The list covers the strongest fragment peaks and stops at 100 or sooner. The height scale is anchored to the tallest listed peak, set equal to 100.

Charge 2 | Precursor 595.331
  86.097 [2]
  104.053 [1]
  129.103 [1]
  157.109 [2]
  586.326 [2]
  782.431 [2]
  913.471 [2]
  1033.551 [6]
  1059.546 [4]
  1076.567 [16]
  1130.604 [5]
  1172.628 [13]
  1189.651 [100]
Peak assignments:
- y8, 1033.55
- b6-NH3, 782.43
- b7-NH3, 913.47
- precursor-H2O(2+), 586.33
- precursor, 1189.65
- imm. L/I, 86.10
- imm. M, 104.05
Sequence: RPFERIMQL (confidence 60%); else another sequence or form (confidence 40%)
Observed mass: 1188.647 Da

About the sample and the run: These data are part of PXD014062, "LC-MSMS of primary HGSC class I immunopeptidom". Sample: Homo sapiens. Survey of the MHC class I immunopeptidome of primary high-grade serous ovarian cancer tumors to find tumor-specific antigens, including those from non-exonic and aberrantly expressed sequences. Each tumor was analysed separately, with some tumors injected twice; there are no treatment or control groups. Digestion protocol: none (no protease). Spectra were acquired on Q Exactive HF.